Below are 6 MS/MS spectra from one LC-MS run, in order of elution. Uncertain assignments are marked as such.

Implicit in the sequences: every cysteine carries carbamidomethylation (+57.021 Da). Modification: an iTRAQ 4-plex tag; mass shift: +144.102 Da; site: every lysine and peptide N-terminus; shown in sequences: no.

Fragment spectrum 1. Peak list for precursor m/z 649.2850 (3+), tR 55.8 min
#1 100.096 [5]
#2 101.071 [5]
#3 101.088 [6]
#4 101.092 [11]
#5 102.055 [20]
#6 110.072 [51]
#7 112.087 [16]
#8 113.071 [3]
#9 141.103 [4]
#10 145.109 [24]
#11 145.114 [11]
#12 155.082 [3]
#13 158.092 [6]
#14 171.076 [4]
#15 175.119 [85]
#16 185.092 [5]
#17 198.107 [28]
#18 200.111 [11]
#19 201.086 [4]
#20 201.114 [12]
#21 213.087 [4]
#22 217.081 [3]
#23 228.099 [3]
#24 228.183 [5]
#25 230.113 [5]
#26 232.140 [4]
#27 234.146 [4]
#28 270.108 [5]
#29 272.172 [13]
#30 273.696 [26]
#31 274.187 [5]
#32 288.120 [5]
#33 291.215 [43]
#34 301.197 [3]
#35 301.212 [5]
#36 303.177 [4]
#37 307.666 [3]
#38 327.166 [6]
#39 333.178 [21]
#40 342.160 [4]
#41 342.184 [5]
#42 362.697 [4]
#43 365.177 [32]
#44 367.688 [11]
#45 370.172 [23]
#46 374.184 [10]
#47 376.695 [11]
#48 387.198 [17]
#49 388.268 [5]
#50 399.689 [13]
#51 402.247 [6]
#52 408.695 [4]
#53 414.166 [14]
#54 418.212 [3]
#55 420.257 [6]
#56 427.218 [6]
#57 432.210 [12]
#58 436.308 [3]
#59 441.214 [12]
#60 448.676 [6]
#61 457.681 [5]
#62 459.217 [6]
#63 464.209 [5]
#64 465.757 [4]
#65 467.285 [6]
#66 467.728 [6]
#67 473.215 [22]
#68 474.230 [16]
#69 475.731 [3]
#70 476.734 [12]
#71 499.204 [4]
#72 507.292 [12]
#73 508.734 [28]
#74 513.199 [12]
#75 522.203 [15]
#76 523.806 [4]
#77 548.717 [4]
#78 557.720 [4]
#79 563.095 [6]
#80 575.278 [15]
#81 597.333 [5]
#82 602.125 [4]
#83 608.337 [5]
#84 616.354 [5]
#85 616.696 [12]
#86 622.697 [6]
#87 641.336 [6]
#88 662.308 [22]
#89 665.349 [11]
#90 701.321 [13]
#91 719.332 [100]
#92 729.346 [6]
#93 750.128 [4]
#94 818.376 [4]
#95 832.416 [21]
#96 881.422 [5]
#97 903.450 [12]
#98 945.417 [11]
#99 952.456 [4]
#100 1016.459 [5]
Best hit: RPS(+79.97)M(+15.99)DSEALGSTSPDR
ID confidence: near certain, 99%
Ions assigned:
- 175.119: y1
- 387.198: y3
- 474.230: y4
- 575.278: y5
- 662.308: y6
- 719.332: y7
- 832.416: y8
- 903.450: y9
- 301.212: b1
- 414.166: b5^2
- 457.681: b6^2
- 522.203: b7^2
- 557.720: b8^2
- 158.092: y1-NH3
- 370.172: y3-NH3
- 701.321: y7-H2O
- 467.285: b3-H3PO4
- 234.146: b3-H3PO4^2
- 307.666: b4-H3PO4^2
- 729.346: b5-H3PO4
- 365.177: b5-H3PO4^2
- 408.695: b6-H3PO4^2
- 448.676: b6-H2O^2
- 945.417: b7-H3PO4
- 473.215: b7-H3PO4^2
- 513.199: b7-H2O^2
- 1016.459: b8-H3PO4
- 508.734: b8-H3PO4^2
- 548.717: b8-H2O^2
- 185.092: internal SP
- 201.086: internal EA
- 213.087: internal PD
- 217.081: internal SE
- 270.108: internal SEA-H2O
- 288.120: internal SEA
- 102.055: immonium E
- 112.087: immonium R-NH3
- 145.109: whole tag

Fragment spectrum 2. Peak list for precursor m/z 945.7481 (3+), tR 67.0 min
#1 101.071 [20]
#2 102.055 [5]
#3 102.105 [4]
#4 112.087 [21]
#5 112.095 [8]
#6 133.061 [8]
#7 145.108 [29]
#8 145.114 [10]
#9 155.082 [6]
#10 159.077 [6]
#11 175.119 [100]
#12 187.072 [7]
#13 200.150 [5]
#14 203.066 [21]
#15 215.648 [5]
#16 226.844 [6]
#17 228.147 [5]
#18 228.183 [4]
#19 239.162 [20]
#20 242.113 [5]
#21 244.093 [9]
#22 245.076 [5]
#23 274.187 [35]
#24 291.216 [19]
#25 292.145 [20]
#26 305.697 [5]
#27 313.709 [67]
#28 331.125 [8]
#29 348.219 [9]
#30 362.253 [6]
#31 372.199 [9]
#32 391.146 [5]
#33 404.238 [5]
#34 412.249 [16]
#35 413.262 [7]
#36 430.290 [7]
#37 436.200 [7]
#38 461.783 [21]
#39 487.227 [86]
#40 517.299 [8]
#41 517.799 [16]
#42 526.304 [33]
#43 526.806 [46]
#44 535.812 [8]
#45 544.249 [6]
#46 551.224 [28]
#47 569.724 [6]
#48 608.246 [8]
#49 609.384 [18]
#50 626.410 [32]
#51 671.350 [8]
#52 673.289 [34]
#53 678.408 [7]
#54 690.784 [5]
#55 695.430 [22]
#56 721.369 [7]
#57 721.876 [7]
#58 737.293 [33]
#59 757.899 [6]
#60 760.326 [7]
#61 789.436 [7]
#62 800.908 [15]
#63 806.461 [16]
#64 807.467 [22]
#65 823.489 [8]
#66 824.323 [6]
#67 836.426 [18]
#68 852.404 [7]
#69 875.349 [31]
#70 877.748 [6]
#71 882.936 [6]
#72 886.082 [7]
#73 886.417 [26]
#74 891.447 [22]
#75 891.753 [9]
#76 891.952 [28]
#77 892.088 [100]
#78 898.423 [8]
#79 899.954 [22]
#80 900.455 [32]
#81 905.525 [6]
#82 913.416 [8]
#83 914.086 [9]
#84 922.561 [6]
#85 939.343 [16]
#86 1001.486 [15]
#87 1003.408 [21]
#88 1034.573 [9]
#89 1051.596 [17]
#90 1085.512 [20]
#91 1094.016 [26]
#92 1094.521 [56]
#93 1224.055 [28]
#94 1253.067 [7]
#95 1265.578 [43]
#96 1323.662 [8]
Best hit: M(+15.99)GSDGESDQASATSSDEVQS(+79.97)PVRVR
ID confidence: near certain, 99%
Ions assigned:
- 175.119: y1
- 274.187: y2
- 430.290: y3
- 215.648: y3^2
- 626.410: y5
- 313.709: y5^2
- 292.145: b1
- 436.200: b3
- 551.224: b4
- 608.246: b5
- 737.293: b6
- 824.323: b7
- 939.343: b8
- 413.262: y3-NH3
- 609.384: y5-NH3
- 695.430: y6-H3PO4
- 348.219: y6-H3PO4^2
- 823.489: y7-H3PO4
- 412.249: y7-H3PO4^2
- 922.561: y8-H3PO4
- 461.783: y8-H3PO4^2
- 1051.596: y9-H3PO4
- 526.304: y9-H3PO4^2
- 721.369: y13-H3PO4^2
- 899.954: y17-H3PO4^2
- 1094.016: y21-H3PO4^2
- 372.199: b3-CH4SO
- 487.227: b4-CH4SO
- 544.249: b5-CH4SO
- 673.289: b6-CH4SO
- 760.326: b7-CH4SO
- 875.349: b8-CH4SO
- 1003.408: b9-CH4SO
- 331.125: internal SDQ
- 391.146: internal TSSD
- 101.071: immonium Q
- 102.055: immonium E
- 112.087: immonium R-NH3
- 145.108: whole tag
- 721.876: y13-H3PO4^2 isotope
- 900.455: y17-H3PO4^2 isotope
- 1094.521: y21-H3PO4^2 isotope

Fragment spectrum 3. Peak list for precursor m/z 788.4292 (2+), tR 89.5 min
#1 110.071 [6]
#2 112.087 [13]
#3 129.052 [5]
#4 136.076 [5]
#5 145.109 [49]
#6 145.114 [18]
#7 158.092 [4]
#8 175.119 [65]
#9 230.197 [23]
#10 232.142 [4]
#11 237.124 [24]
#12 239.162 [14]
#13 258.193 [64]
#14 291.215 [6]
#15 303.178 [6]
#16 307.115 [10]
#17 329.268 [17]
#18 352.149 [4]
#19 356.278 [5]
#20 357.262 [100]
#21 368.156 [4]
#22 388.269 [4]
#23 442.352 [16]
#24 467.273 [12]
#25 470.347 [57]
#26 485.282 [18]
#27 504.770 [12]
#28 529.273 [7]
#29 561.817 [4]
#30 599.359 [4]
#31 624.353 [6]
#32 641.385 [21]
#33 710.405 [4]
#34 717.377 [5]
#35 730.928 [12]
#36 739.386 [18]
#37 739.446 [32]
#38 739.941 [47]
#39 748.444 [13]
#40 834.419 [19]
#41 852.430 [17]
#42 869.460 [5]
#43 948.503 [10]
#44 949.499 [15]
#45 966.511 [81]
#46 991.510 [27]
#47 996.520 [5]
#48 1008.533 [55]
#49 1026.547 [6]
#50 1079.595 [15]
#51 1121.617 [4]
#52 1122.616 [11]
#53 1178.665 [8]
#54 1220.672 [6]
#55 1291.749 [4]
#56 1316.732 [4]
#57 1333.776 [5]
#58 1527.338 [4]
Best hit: LVLPSNS(+79.97)PNVRR
ID confidence: very likely, 90%
Other possibilities: LVLPS(+79.97)NSPNVRR, long shot, 10%
Too few site-determining ions to place the modification firmly.
Ions assigned (first sequence):
- 175.119: y1
- 641.385: y5
- 258.193: b1
- 357.262: b2
- 470.347: b3
- 158.092: y1-NH3
- 624.353: y5-NH3
- 710.405: y6-H3PO4
- 1008.533: y9-H3PO4
- 504.770: y9-H3PO4^2
- 1121.617: y10-H3PO4
- 230.197: a1
- 329.268: a2
- 442.352: a3
- 739.446: prec-H3PO4^2
- 467.273: internal PNVR
- 112.087: immonium R-NH3
- 145.109: whole tag
- 739.941: prec-H3PO4^2 isotope

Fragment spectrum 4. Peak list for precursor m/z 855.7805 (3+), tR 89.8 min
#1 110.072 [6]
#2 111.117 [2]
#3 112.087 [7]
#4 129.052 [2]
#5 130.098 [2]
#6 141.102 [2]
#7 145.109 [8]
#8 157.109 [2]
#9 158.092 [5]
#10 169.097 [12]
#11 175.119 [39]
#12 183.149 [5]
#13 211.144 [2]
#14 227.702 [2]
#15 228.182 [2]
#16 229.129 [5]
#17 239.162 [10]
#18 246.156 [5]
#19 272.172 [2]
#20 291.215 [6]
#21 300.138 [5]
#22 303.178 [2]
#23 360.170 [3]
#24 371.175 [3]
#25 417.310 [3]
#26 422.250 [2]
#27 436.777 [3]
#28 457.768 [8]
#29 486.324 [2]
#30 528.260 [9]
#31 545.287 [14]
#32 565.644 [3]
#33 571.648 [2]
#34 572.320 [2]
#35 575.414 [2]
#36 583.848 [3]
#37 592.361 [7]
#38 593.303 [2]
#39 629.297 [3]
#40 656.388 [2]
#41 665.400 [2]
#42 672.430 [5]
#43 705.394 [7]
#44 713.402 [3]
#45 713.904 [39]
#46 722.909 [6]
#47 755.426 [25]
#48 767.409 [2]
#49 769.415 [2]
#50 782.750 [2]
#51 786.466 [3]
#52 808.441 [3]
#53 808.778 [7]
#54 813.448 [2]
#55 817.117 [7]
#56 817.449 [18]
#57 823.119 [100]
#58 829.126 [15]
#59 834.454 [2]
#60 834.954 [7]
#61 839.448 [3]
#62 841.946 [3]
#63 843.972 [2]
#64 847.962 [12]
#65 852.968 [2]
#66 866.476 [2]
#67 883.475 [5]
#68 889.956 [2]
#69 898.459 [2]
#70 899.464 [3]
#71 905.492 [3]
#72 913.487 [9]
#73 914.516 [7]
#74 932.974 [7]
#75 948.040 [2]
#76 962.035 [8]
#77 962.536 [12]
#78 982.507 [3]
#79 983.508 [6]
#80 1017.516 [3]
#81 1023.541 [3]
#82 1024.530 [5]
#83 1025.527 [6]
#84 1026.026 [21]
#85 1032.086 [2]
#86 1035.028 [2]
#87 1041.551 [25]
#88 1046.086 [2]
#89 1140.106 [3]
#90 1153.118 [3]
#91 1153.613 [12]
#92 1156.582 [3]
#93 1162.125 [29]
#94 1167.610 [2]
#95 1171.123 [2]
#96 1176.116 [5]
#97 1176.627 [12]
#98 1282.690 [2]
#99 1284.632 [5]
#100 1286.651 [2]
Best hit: KSVS(+79.97)NGALRQDQGTPLPAMAR
ID confidence: very likely, 85%
Other possibilities: KS(+79.97)VSNGALRQDQGTPLPAMAR, long shot, 10%
Too few site-determining ions to place the modification firmly.
Ions assigned (first sequence):
- 175.119: y1
- 246.156: y2
- 545.287: y5
- 755.426: y7
- 913.487: y9
- 1041.551: y10
- 1156.582: y11
- 1284.632: y12
- 898.459: y17^2
- 417.310: b1
- 157.109: y1-H2O
- 158.092: y1-NH3
- 229.129: y2-NH3
- 360.170: y3-NH3
- 528.260: y5-NH3
- 839.448: y8-NH3
- 1023.541: y10-H2O
- 1024.530: y10-NH3
- 889.956: y17-NH3^2
- 932.974: y18-H3PO4^2
- 982.507: y19-H3PO4^2
- 1026.026: y20-H3PO4^2
- 486.324: b2-H2O
- 672.430: b4-H3PO4
- 786.466: b5-H3PO4
- 422.250: b6-H3PO4^2
- 914.516: b7-H3PO4
- 457.768: b7-H3PO4^2
- 592.361: b9-H3PO4^2
- 656.388: b10-H3PO4^2
- 713.904: b11-H3PO4^2
- 905.492: b15-H3PO4^2
- 962.035: b16-H3PO4^2
- 1046.086: b18-H3PO4^2
- 575.414: a3
- 823.119: prec-H3PO4^3
- 141.102: internal PA-CO
- 169.097: internal PA
- 183.149: internal PL-CO
- 211.144: internal PL
- 300.138: internal PAM
- 371.175: internal PAMA
- 112.087: immonium R-NH3
- 145.109: whole tag
- 962.536: b16-H3PO4^2 isotope
- 1025.527: y10-NH3 isotope

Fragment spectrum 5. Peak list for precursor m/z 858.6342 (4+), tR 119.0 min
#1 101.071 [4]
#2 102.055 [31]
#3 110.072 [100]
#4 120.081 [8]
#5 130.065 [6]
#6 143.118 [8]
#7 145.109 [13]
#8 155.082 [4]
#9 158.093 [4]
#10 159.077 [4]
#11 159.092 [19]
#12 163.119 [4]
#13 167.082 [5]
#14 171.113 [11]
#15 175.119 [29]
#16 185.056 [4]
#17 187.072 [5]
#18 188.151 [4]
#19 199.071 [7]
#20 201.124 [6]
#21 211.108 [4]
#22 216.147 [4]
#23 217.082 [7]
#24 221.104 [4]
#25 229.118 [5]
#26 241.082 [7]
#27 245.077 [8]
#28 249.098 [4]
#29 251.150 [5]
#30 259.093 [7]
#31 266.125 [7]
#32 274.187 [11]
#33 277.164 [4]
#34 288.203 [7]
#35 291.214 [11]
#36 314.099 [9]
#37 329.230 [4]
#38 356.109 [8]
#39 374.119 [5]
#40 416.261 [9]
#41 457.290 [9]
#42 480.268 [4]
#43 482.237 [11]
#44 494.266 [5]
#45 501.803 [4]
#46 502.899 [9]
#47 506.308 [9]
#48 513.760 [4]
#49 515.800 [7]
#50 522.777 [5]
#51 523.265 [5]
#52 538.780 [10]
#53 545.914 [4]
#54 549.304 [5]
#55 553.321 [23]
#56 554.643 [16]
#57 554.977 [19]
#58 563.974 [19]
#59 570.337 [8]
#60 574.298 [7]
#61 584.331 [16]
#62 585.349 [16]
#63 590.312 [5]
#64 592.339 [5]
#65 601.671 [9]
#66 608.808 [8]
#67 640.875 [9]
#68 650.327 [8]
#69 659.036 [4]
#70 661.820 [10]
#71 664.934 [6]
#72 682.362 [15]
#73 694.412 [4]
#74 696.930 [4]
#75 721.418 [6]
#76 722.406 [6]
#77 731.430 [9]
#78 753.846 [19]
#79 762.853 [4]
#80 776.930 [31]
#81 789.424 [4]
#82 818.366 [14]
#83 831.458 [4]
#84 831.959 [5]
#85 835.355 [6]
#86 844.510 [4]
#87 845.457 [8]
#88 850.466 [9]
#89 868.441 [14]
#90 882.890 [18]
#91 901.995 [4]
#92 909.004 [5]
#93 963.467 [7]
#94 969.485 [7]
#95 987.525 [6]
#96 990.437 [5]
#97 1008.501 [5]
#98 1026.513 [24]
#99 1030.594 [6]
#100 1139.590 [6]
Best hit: ALQQHQHGYDS(+79.97)DEEVDSELGTWEHQLR
ID confidence: very likely, 95%
Ions assigned:
- 175.119: y1
- 288.203: y2
- 416.261: y3
- 553.321: y4
- 277.164: y4^2
- 682.362: y5
- 868.441: y6
- 969.485: y7
- 1026.513: y8
- 513.760: y8^2
- 1139.590: y9
- 216.147: b1
- 329.230: b2
- 457.290: b3
- 585.349: b4
- 722.406: b5
- 850.466: b6
- 987.525: b7
- 494.266: b7^2
- 522.777: b8^2
- 661.820: b10^2
- 158.093: y1-NH3
- 1008.501: y8-H2O
- 753.846: b12-H3PO4^2
- 818.366: b13-H3PO4^2
- 882.890: b14-H3PO4^2
- 188.151: a1
- 694.412: a5
- 143.118: internal LG-CO
- 159.077: internal GT
- 171.113: internal LG
- 199.071: internal SE-H2O
- 201.124: internal EV-CO
- 211.108: internal EV-H2O
- 217.082: internal SE
- 229.118: internal EV
- 241.082: internal EE-H2O
- 245.077: internal DE
- 259.093: internal EE
- 266.125: internal QH
- 356.109: internal DEE-H2O
- 374.119: internal DEE
- 101.071: immonium Q
- 102.055: immonium E
- 110.072: immonium H
- 159.092: immonium W
- 145.109: whole tag

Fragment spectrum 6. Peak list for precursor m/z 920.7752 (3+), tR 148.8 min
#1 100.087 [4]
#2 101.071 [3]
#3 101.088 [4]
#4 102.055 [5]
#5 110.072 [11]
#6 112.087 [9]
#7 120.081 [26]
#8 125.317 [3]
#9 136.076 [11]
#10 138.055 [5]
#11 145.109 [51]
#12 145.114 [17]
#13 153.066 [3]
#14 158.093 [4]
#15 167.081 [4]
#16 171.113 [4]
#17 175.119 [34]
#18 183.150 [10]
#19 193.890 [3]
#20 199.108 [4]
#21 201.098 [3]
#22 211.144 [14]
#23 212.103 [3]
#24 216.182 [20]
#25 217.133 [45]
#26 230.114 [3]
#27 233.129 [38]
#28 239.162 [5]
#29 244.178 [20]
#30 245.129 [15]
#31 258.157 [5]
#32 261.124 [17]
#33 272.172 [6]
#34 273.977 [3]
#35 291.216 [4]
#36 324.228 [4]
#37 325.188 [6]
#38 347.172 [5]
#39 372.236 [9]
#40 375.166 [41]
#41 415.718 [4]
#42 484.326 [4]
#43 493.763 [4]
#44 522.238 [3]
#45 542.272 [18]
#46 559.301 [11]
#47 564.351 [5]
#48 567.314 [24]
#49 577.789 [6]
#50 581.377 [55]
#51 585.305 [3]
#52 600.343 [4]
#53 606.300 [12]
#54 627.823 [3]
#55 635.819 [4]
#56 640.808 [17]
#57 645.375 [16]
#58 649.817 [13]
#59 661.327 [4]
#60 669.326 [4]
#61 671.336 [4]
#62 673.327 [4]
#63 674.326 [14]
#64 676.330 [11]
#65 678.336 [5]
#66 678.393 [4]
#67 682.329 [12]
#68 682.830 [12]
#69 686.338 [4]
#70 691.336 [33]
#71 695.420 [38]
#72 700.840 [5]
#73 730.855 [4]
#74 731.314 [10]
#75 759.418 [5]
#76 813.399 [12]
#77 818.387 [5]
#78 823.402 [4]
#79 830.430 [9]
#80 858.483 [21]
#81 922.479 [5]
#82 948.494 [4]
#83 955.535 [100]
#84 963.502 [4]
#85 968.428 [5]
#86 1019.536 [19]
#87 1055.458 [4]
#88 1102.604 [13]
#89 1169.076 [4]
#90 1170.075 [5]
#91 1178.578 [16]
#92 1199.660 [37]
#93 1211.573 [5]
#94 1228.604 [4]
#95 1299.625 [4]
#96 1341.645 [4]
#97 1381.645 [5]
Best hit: VWEDRPSS(+79.97)AGSTPFPYNPLIM(+15.99)R
ID confidence: toss-up, 60%
Other possibilities: VWEDRPS(+79.97)SAGSTPFPYNPLIM(+15.99)R, toss-up, 40%
Too few site-determining ions to place the modification firmly.
Ions assigned (first sequence):
- 175.119: y1
- 645.375: y5
- 759.418: y6
- 922.479: y7
- 1019.536: y8
- 244.178: b1
- 559.301: b3
- 674.326: b4
- 830.430: b5
- 415.718: b5^2
- 158.093: y1-NH3
- 258.157: y2-CH4SO
- 153.066: y2-NH3^2
- 484.326: y4-CH4SO
- 581.377: y5-CH4SO
- 695.420: y6-CH4SO
- 858.483: y7-CH4SO
- 955.535: y8-CH4SO
- 1102.604: y9-CH4SO
- 1199.660: y10-CH4SO
- 813.399: b5-NH3
- 542.272: b8-H3PO4^2
- 577.789: b9-H3PO4^2
- 606.300: b10-H3PO4^2
- 649.817: b11-H3PO4^2
- 216.182: a1
- 324.228: internal PLI
- 325.188: internal NPL
- 375.166: internal PYN
- 522.238: internal FPYN
- 585.305: internal PYNPL
- 102.055: immonium E
- 112.087: immonium R-NH3
- 120.081: immonium F
- 136.076: immonium Y
- 145.109: whole tag

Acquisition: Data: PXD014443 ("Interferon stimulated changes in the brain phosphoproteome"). The analysed material came from Mus musculus. Conditions of this sample: material: primary astrocytes; extract: singly phosphorylated peptides; fraction: 2. Digestion was done with trypsin. Source instrument: Q Exactive.